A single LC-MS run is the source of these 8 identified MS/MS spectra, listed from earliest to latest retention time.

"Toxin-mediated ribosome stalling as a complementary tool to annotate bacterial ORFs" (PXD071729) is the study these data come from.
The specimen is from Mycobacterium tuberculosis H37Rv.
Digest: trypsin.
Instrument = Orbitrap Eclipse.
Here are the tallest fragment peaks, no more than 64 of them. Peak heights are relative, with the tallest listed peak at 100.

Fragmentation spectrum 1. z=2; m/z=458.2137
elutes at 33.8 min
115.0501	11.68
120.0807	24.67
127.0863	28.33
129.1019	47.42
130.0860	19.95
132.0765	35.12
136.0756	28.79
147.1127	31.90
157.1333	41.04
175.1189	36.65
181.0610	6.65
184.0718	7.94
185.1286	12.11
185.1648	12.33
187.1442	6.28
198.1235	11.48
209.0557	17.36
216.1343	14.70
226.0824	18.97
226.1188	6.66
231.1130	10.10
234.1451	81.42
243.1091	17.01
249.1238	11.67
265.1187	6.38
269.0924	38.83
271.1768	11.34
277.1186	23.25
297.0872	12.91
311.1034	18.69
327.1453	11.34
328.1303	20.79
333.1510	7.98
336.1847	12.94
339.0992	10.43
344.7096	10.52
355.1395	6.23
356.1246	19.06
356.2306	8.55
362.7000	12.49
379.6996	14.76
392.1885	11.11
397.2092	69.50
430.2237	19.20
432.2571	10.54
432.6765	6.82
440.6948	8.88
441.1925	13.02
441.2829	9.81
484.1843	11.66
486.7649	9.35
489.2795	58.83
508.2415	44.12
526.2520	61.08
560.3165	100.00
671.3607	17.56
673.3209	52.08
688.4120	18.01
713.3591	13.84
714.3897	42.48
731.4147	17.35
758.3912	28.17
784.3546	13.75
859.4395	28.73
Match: NQFEYSK [secure]
Theoretical neutral mass: 914.4134 Da | Protein match: S-adenosylmethionine-dependent methyltransferase UmaA (umaA, Q6MX39)
Peak assignments:
115.0501	11.68 "none"
120.0807	24.67 "imm(F)"
127.0863	28.33 "none"
129.1019	47.42 "y1-H2O"
130.0860	19.95 "y1-NH3"
132.0765	35.12 "none"
136.0756	28.79 "imm(Y)"
147.1127	31.90 "y1"
157.1333	41.04 "none"
175.1189	36.65 "none"
181.0610	6.65 "none"
184.0718	7.94 "none"
185.1286	12.11 "none"
185.1648	12.33 "none"
187.1442	6.28 "none"
198.1235	11.48 "none"
209.0557	17.36 "none"
216.1343	14.70 "y2-H2O"
226.0824	18.97 "b2-NH3"
226.1188	6.66 "none"
231.1130	10.10 "none"
234.1451	81.42 "y2"
243.1091	17.01 "b2"
249.1238	11.67 "none"
265.1187	6.38 "none"
269.0924	38.83 "none"
271.1768	11.34 "none"
277.1186	23.25 "none"
297.0872	12.91 "none"
311.1034	18.69 "none"
327.1453	11.34 "none"
328.1303	20.79 "none"
333.1510	7.98 "none"
336.1847	12.94 "none"
339.0992	10.43 "none"
344.7096	10.52 "none"
355.1395	6.23 "none"
356.1246	19.06 "none"
356.2306	8.55 "none"
362.7000	12.49 "none"
379.6996	14.76 "none"
392.1885	11.11 "y6-H2O++"
397.2092	69.50 "y3"
430.2237	19.20 "none"
432.2571	10.54 "none"
432.6765	6.82 "none"
440.6948	8.88 "none"
441.1925	13.02 "none"
441.2829	9.81 "none"
484.1843	11.66 "none"
486.7649	9.35 "none"
489.2795	58.83 "none"
508.2415	44.12 "y4-H2O"
526.2520	61.08 "y4"
560.3165	100.00 "none"
671.3607	17.56 "none"
673.3209	52.08 "y5"
688.4120	18.01 "none"
713.3591	13.84 "none"
714.3897	42.48 "none"
731.4147	17.35 "none"
758.3912	28.17 "none"
784.3546	13.75 "y6-NH3"
859.4395	28.73 "none"

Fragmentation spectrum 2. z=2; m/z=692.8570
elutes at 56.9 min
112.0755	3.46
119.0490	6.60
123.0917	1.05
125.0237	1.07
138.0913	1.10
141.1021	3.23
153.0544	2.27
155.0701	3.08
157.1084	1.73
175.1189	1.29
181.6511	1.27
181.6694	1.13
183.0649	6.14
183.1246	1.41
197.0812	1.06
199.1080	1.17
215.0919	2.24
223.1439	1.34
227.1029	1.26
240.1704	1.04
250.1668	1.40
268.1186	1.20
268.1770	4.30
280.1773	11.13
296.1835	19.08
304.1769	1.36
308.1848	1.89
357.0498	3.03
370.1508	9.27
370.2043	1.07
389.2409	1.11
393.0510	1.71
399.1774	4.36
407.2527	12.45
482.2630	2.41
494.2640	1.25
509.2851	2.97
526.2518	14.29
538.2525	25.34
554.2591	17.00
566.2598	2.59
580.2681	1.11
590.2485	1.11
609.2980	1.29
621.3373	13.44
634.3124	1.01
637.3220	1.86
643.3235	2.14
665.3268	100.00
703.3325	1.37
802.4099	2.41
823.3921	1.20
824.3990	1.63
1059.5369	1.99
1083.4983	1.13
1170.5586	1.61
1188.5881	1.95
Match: VPEGTVVLDENGR [probable]
Theoretical neutral mass: 1383.6994 Da | Protein match: GTPase Obg (obg, P9WMT1)
Peak assignments:
112.0755	3.46 "none"
119.0490	6.60 "none"
123.0917	1.05 "none"
125.0237	1.07 "none"
138.0913	1.10 "none"
141.1021	3.23 "none"
153.0544	2.27 "none"
155.0701	3.08 "none"
157.1084	1.73 "y1-H2O"
175.1189	1.29 "y1"
181.6511	1.27 "none"
181.6694	1.13 "none"
183.0649	6.14 "none"
183.1246	1.41 "none"
197.0812	1.06 "none"
199.1080	1.17 "none"
215.0919	2.24 "none"
223.1439	1.34 "none"
227.1029	1.26 "none"
240.1704	1.04 "none"
250.1668	1.40 "none"
268.1186	1.20 "none"
268.1770	4.30 "none"
280.1773	11.13 "none"
296.1835	19.08 "none"
304.1769	1.36 "none"
308.1848	1.89 "none"
357.0498	3.03 "none"
370.1508	9.27 "none"
370.2043	1.07 "none"
389.2409	1.11 "none"
393.0510	1.71 "none"
399.1774	4.36 "none"
407.2527	12.45 "none"
482.2630	2.41 "none"
494.2640	1.25 "none"
509.2851	2.97 "none"
526.2518	14.29 "none"
538.2525	25.34 "none"
554.2591	17.00 "none"
566.2598	2.59 "none"
580.2681	1.11 "none"
590.2485	1.11 "y5"
609.2980	1.29 "none"
621.3373	13.44 "none"
634.3124	1.01 "y12-H2O++"
637.3220	1.86 "none"
643.3235	2.14 "y12++"
665.3268	100.00 "none"
703.3325	1.37 "y6"
802.4099	2.41 "y7"
823.3921	1.20 "none"
824.3990	1.63 "none"
1059.5369	1.99 "y10"
1083.4983	1.13 "none"
1170.5586	1.61 "y11-H2O"
1188.5881	1.95 "y11"

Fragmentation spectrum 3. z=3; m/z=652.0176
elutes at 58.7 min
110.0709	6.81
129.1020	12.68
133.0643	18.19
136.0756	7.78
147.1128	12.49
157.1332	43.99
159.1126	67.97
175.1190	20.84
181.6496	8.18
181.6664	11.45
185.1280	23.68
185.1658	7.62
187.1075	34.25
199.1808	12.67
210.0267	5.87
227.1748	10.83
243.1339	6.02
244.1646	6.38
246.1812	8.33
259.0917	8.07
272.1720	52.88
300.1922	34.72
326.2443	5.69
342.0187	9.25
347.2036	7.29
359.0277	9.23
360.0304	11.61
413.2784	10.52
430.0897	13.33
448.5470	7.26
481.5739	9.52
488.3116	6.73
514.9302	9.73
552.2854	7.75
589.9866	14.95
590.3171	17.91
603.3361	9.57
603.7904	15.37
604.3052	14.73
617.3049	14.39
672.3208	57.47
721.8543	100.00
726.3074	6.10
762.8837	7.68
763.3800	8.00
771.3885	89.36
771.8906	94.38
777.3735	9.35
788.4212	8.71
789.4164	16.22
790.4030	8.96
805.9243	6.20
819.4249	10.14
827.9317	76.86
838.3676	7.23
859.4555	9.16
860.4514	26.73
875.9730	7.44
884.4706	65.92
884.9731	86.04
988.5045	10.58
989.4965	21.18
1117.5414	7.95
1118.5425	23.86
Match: SVLLVVHTGRDEATETAR [secure]
Theoretical neutral mass: 1953.0280 Da | Protein match: NAD kinase (ppnK, P9WHV7)
Peak assignments:
110.0709	6.81 "imm(H)"
129.1020	12.68 "none"
133.0643	18.19 "none"
136.0756	7.78 "none"
147.1128	12.49 "none"
157.1332	43.99 "none"
159.1126	67.97 "a2"
175.1190	20.84 "y1"
181.6496	8.18 "none"
181.6664	11.45 "none"
185.1280	23.68 "none"
185.1658	7.62 "none"
187.1075	34.25 "b2"
199.1808	12.67 "int(LL-CO)"
210.0267	5.87 "none"
227.1748	10.83 "int(LL)"
243.1339	6.02 "none"
244.1646	6.38 "none"
246.1812	8.33 "none"
259.0917	8.07 "none"
272.1720	52.88 "none"
300.1922	34.72 "b3"
326.2443	5.69 "int(VLL)"
342.0187	9.25 "none"
347.2036	7.29 "y3"
359.0277	9.23 "none"
360.0304	11.61 "none"
413.2784	10.52 "b4"
430.0897	13.33 "none"
448.5470	7.26 "none"
481.5739	9.52 "none"
488.3116	6.73 "none"
514.9302	9.73 "none"
552.2854	7.75 "y15+++"
589.9866	14.95 "y16+++"
590.3171	17.91 "y16+++ M+1"
603.3361	9.57 "none"
603.7904	15.37 "y11++"
604.3052	14.73 "none"
617.3049	14.39 "none"
672.3208	57.47 "y12++"
721.8543	100.00 "y13++"
726.3074	6.10 "none"
762.8837	7.68 "y14-NH3++"
763.3800	8.00 "y14-NH3++ M+1"
771.3885	89.36 "y14++"
771.8906	94.38 "y14++ M+1"
777.3735	9.35 "y7"
788.4212	8.71 "none"
789.4164	16.22 "none"
790.4030	8.96 "none"
805.9243	6.20 "none"
819.4249	10.14 "y15-NH3++"
827.9317	76.86 "y15++"
838.3676	7.23 "none"
859.4555	9.16 "none"
860.4514	26.73 "none"
875.9730	7.44 "none"
884.4706	65.92 "y16++"
884.9731	86.04 "y16++ M+1"
988.5045	10.58 "none"
989.4965	21.18 "none"
1117.5414	7.95 "none"
1118.5425	23.86 "none"

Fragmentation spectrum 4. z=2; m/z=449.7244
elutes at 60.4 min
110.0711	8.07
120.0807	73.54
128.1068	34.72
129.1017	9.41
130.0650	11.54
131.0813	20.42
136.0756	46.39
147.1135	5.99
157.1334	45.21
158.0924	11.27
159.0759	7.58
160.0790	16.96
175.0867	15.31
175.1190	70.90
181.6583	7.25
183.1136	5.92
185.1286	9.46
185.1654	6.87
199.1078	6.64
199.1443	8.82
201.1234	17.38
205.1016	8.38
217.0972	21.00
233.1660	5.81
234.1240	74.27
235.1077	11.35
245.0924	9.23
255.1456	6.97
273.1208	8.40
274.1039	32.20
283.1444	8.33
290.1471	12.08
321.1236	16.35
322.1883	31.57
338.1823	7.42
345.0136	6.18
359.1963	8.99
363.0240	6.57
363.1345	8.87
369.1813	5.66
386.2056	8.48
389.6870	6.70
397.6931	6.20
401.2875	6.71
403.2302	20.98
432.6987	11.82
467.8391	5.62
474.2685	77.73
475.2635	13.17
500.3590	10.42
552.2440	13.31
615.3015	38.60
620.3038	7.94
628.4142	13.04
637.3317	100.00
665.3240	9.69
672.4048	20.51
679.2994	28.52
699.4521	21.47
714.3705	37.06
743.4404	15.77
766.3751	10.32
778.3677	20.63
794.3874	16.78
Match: NFYALDR [secure]
Theoretical neutral mass: 897.4345 Da | Protein match: Ribosomal silencing factor RsfS (rsfS, O86327)
Peak assignments:
110.0711	8.07 "none"
120.0807	73.54 "imm(F)"
128.1068	34.72 "none"
129.1017	9.41 "none"
130.0650	11.54 "none"
131.0813	20.42 "none"
136.0756	46.39 "imm(Y)"
147.1135	5.99 "none"
157.1334	45.21 "int(AL-CO)"
158.0924	11.27 "y1-NH3"
159.0759	7.58 "none"
160.0790	16.96 "none"
175.0867	15.31 "none"
175.1190	70.90 "y1"
181.6583	7.25 "none"
183.1136	5.92 "none"
185.1286	9.46 "int(AL)"
185.1654	6.87 "none"
199.1078	6.64 "none"
199.1443	8.82 "none"
201.1234	17.38 "none"
205.1016	8.38 "none"
217.0972	21.00 "none"
233.1660	5.81 "none"
234.1240	74.27 "a2"
235.1077	11.35 "int(YA)"
245.0924	9.23 "b2-NH3"
255.1456	6.97 "none"
273.1208	8.40 "y2-NH3"
274.1039	32.20 "none"
283.1444	8.33 "none"
290.1471	12.08 "y2"
321.1236	16.35 "none"
322.1883	31.57 "none"
338.1823	7.42 "none"
345.0136	6.18 "none"
359.1963	8.99 "none"
363.0240	6.57 "none"
363.1345	8.87 "none"
369.1813	5.66 "none"
386.2056	8.48 "y3-NH3"
389.6870	6.70 "none"
397.6931	6.20 "none"
401.2875	6.71 "none"
403.2302	20.98 "y3"
432.6987	11.82 "none"
467.8391	5.62 "none"
474.2685	77.73 "y4"
475.2635	13.17 "none"
500.3590	10.42 "none"
552.2440	13.31 "none"
615.3015	38.60 "none"
620.3038	7.94 "y5-NH3"
628.4142	13.04 "none"
637.3317	100.00 "y5"
665.3240	9.69 "none"
672.4048	20.51 "none"
679.2994	28.52 "none"
699.4521	21.47 "none"
714.3705	37.06 "none"
743.4404	15.77 "none"
766.3751	10.32 "none"
778.3677	20.63 "none"
794.3874	16.78 "none"
Probable co-eluting peptide: TPAQVLLR [z=2] - 199.1078 is b2, 401.2875 is y3, 500.3590 is y4, 628.4142 is y5, 699.4521 is y6

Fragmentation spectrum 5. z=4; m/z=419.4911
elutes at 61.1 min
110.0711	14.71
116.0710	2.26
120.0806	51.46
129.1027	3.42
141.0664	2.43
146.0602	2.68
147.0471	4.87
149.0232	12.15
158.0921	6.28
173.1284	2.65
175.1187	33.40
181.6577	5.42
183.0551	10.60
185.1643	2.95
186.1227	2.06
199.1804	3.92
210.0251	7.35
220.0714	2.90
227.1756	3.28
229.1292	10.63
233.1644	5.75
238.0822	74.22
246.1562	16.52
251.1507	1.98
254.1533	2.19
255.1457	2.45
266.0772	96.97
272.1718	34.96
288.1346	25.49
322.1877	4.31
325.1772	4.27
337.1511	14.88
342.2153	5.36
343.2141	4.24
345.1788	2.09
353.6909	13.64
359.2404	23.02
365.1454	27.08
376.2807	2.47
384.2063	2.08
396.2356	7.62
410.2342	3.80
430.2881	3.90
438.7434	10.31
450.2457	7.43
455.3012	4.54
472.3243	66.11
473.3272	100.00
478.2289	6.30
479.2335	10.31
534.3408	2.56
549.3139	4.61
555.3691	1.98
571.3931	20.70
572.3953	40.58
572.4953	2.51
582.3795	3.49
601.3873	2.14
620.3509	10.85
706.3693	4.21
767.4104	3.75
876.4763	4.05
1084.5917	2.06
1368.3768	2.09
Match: RLHNQGIGVTVIDPR [probable]
Theoretical neutral mass: 1673.9325 Da | Protein match: 1-deoxy-D-xylulose-5-phosphate synthase (dxs, P9WNS3)
Peak assignments:
110.0711	14.71 "imm(H)"
116.0710	2.26 "none"
120.0806	51.46 "none"
129.1027	3.42 "none"
141.0664	2.43 "none"
146.0602	2.68 "none"
147.0471	4.87 "none"
149.0232	12.15 "none"
158.0921	6.28 "y1-NH3"
173.1284	2.65 "none"
175.1187	33.40 "y1"
181.6577	5.42 "none"
183.0551	10.60 "none"
185.1643	2.95 "none"
186.1227	2.06 "none"
199.1804	3.92 "none"
210.0251	7.35 "none"
220.0714	2.90 "none"
227.1756	3.28 "none"
229.1292	10.63 "none"
233.1644	5.75 "none"
238.0822	74.22 "none"
246.1562	16.52 "none"
251.1507	1.98 "none"
254.1533	2.19 "none"
255.1457	2.45 "y2-NH3"
266.0772	96.97 "none"
272.1718	34.96 "y2"
288.1346	25.49 "none"
322.1877	4.31 "none"
325.1772	4.27 "b5++"
337.1511	14.88 "none"
342.2153	5.36 "none"
343.2141	4.24 "none"
345.1788	2.09 "b6-NH3++"
353.6909	13.64 "b6++"
359.2404	23.02 "none"
365.1454	27.08 "none"
376.2807	2.47 "none"
384.2063	2.08 "none"
396.2356	7.62 "none"
410.2342	3.80 "b7++"
430.2881	3.90 "none"
438.7434	10.31 "b8++"
450.2457	7.43 "none"
455.3012	4.54 "none"
472.3243	66.11 "none"
473.3272	100.00 "none"
478.2289	6.30 "none"
479.2335	10.31 "none"
534.3408	2.56 "none"
549.3139	4.61 "none"
555.3691	1.98 "none"
571.3931	20.70 "none"
572.3953	40.58 "none"
572.4953	2.51 "none"
582.3795	3.49 "none"
601.3873	2.14 "none"
620.3509	10.85 "none"
706.3693	4.21 "b6"
767.4104	3.75 "none"
876.4763	4.05 "b8"
1084.5917	2.06 "none"
1368.3768	2.09 "none"

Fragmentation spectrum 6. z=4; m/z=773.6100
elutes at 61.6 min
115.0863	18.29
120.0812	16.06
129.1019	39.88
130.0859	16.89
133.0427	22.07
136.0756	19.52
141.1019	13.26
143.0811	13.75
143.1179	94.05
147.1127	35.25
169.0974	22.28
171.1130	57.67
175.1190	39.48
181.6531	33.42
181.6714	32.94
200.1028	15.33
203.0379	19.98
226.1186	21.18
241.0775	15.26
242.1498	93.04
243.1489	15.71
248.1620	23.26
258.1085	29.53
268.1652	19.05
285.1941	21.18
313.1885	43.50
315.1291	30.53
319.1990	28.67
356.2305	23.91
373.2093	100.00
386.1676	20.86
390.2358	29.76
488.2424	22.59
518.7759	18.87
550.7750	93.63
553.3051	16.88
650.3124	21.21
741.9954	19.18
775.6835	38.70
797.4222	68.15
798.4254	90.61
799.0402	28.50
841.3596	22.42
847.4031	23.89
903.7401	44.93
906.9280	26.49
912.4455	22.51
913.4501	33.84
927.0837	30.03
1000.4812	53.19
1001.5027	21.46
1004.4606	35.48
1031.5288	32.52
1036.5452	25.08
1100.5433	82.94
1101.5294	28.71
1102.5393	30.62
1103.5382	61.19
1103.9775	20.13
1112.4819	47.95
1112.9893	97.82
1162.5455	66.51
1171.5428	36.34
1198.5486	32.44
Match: GLAAAADGAAVGC[Carbamidomethyl]GHAGDGNVHMAIAC[Carbamidomethyl]KDPEK [probable]
Theoretical neutral mass: 3090.4070 Da | Protein match: Uncharacterized FAD-linked oxidoreductase Rv2280 (Rv2280, P9WIT1)
Peak assignments:
115.0863	18.29 "none"
120.0812	16.06 "none"
129.1019	39.88 "y1-H2O"
130.0859	16.89 "y1-NH3"
133.0427	22.07 "imm(C(cam))"
136.0756	19.52 "none"
141.1019	13.26 "none"
143.0811	13.75 "none"
143.1179	94.05 "a2"
147.1127	35.25 "y1"
169.0974	22.28 "none"
171.1130	57.67 "b2"
175.1190	39.48 "none"
181.6531	33.42 "none"
181.6714	32.94 "none"
200.1028	15.33 "int(GAA)"
203.0379	19.98 "none"
226.1186	21.18 "none"
241.0775	15.26 "none"
242.1498	93.04 "b3"
243.1489	15.71 "none"
248.1620	23.26 "none"
258.1085	29.53 "int(AAD)"
268.1652	19.05 "none"
285.1941	21.18 "a4"
313.1885	43.50 "b4"
315.1291	30.53 "int(AADG)"
319.1990	28.67 "none"
356.2305	23.91 "none"
373.2093	100.00 "y3"
386.1676	20.86 "int(DGNV)"
390.2358	29.76 "none"
488.2424	22.59 "y4"
518.7759	18.87 "none"
550.7750	93.63 "none"
553.3051	16.88 "none"
650.3124	21.21 "y11++"
741.9954	19.18 "y21+++"
775.6835	38.70 "none"
797.4222	68.15 "none"
798.4254	90.61 "none"
799.0402	28.50 "none"
841.3596	22.42 "none"
847.4031	23.89 "y7"
903.7401	44.93 "none"
906.9280	26.49 "y17++"
912.4455	22.51 "none"
913.4501	33.84 "none"
927.0837	30.03 "y28+++"
1000.4812	53.19 "none"
1001.5027	21.46 "none"
1004.4606	35.48 "none"
1031.5288	32.52 "y9"
1036.5452	25.08 "none"
1100.5433	82.94 "none"
1101.5294	28.71 "none"
1102.5393	30.62 "none"
1103.5382	61.19 "none"
1103.9775	20.13 "y21-NH3++"
1112.4819	47.95 "y21++"
1112.9893	97.82 "y21++ M+1"
1162.5455	66.51 "y10"
1171.5428	36.34 "none"
1198.5486	32.44 "none"
Probable co-eluting peptide: VDC[Carbamidomethyl]GNSDPFYAATK [z=2] - 248.1620 is y2, 319.1990 is y3, 390.2358 is y4, 797.4222 is y7, 912.4455 is y8

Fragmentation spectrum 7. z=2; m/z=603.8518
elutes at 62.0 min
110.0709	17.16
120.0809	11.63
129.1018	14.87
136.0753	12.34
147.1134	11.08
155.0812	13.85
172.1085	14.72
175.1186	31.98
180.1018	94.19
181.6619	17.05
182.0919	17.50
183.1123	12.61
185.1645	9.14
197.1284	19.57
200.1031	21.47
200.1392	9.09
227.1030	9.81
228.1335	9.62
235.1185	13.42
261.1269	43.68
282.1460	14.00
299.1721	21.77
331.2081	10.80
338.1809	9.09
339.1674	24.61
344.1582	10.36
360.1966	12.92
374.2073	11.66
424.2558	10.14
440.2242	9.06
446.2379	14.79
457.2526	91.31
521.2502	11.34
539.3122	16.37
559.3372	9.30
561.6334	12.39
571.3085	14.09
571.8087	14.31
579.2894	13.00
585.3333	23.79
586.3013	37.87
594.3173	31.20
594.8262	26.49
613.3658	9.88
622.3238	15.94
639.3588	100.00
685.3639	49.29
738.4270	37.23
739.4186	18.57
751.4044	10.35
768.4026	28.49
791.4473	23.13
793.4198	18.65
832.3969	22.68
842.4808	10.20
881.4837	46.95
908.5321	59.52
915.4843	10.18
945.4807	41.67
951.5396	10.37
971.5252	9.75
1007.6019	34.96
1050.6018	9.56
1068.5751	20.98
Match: QAVGIVPPNGVR [secure]
Theoretical neutral mass: 1205.6881 Da | Protein match: Uncharacterized protein Rv2411c (Rv2411c, P9WLA9)
Peak assignments:
110.0709	17.16 "none"
120.0809	11.63 "none"
129.1018	14.87 "none"
136.0753	12.34 "none"
147.1134	11.08 "none"
155.0812	13.85 "none"
172.1085	14.72 "a2"
175.1186	31.98 "y1"
180.1018	94.19 "none"
181.6619	17.05 "none"
182.0919	17.50 "b2-H2O"
183.1123	12.61 "none"
185.1645	9.14 "none"
197.1284	19.57 "none"
200.1031	21.47 "b2"
200.1392	9.09 "none"
227.1030	9.81 "none"
228.1335	9.62 "int(AVG)"
235.1185	13.42 "none"
261.1269	43.68 "none"
282.1460	14.00 "b3-NH3"
299.1721	21.77 "b3"
331.2081	10.80 "y3"
338.1809	9.09 "b4-H2O"
339.1674	24.61 "b4-NH3"
344.1582	10.36 "none"
360.1966	12.92 "none"
374.2073	11.66 "none"
424.2558	10.14 "none"
440.2242	9.06 "none"
446.2379	14.79 "none"
457.2526	91.31 "none"
521.2502	11.34 "none"
539.3122	16.37 "none"
559.3372	9.30 "none"
561.6334	12.39 "none"
571.3085	14.09 "none"
571.8087	14.31 "none"
579.2894	13.00 "none"
585.3333	23.79 "none"
586.3013	37.87 "none"
594.3173	31.20 "none"
594.8262	26.49 "none"
613.3658	9.88 "none"
622.3238	15.94 "none"
639.3588	100.00 "y6"
685.3639	49.29 "none"
738.4270	37.23 "y7"
739.4186	18.57 "none"
751.4044	10.35 "none"
768.4026	28.49 "none"
791.4473	23.13 "none"
793.4198	18.65 "none"
832.3969	22.68 "none"
842.4808	10.20 "none"
881.4837	46.95 "none"
908.5321	59.52 "y9"
915.4843	10.18 "none"
945.4807	41.67 "none"
951.5396	10.37 "none"
971.5252	9.75 "none"
1007.6019	34.96 "y10"
1050.6018	9.56 "none"
1068.5751	20.98 "none"
Probable co-eluting peptide: LM[Oxidation]LM[Oxidation]VEPGAGR [z=2] - 261.1269 is b2, 360.1966 is y4, 457.2526 is y5, 521.2502 is b4, 685.3639 is y7, 832.3969 is y8, 945.4807 is y9

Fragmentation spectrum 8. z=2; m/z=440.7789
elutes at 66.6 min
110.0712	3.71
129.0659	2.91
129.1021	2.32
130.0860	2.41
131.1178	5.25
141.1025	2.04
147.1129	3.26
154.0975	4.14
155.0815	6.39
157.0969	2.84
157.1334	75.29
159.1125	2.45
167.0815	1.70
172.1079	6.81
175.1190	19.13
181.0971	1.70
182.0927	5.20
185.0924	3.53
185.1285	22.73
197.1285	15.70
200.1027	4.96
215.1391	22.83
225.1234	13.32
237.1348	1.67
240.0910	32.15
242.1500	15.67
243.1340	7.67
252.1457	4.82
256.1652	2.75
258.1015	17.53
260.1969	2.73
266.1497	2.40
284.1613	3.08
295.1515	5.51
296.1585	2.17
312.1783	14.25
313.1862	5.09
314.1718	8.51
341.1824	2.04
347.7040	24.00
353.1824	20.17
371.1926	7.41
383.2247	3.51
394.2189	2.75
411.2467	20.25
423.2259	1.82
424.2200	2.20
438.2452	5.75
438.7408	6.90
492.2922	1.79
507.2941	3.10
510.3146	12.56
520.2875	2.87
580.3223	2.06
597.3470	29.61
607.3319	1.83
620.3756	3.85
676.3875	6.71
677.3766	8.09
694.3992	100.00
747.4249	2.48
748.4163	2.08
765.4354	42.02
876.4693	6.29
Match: [Gln->pyro-Glu]-QPVTVLLK [probable]
Theoretical neutral mass: 879.5430 Da | Protein match: DNA-directed RNA polymerase subunit beta (rpoB, P9WGY9)
Peak assignments:
110.0712	3.71 "none"
129.0659	2.91 "none"
129.1021	2.32 "y1-H2O"
130.0860	2.41 "y1-NH3"
131.1178	5.25 "none"
141.1025	2.04 "none"
147.1129	3.26 "y1"
154.0975	4.14 "none"
155.0815	6.39 "none"
157.0969	2.84 "none"
157.1334	75.29 "none"
159.1125	2.45 "none"
167.0815	1.70 "none"
172.1079	6.81 "none"
175.1190	19.13 "none"
181.0971	1.70 "a2"
182.0927	5.20 "none"
185.0924	3.53 "none"
185.1285	22.73 "none"
197.1285	15.70 "none"
200.1027	4.96 "none"
215.1391	22.83 "none"
225.1234	13.32 "none"
237.1348	1.67 "none"
240.0910	32.15 "none"
242.1500	15.67 "none"
243.1340	7.67 "none"
252.1457	4.82 "none"
256.1652	2.75 "none"
258.1015	17.53 "none"
260.1969	2.73 "y2"
266.1497	2.40 "none"
284.1613	3.08 "none"
295.1515	5.51 "none"
296.1585	2.17 "none"
312.1783	14.25 "none"
313.1862	5.09 "none"
314.1718	8.51 "none"
341.1824	2.04 "none"
347.7040	24.00 "none"
353.1824	20.17 "none"
371.1926	7.41 "none"
383.2247	3.51 "none"
394.2189	2.75 "none"
411.2467	20.25 "none"
423.2259	1.82 "none"
424.2200	2.20 "none"
438.2452	5.75 "none"
438.7408	6.90 "none"
492.2922	1.79 "none"
507.2941	3.10 "none"
510.3146	12.56 "none"
520.2875	2.87 "none"
580.3223	2.06 "none"
597.3470	29.61 "none"
607.3319	1.83 "none"
620.3756	3.85 "none"
676.3875	6.71 "none"
677.3766	8.09 "none"
694.3992	100.00 "none"
747.4249	2.48 "none"
748.4163	2.08 "none"
765.4354	42.02 "none"
876.4693	6.29 "none"
Probable co-eluting peptide: ALELQAPSVVHR [z=3] - 175.1190 is y1, 185.1285 is b2, 312.1783 is y2, 314.1718 is b3, 411.2467 is y3, 510.3146 is y4, 597.3470 is y5, 694.3992 is y6, 765.4354 is y7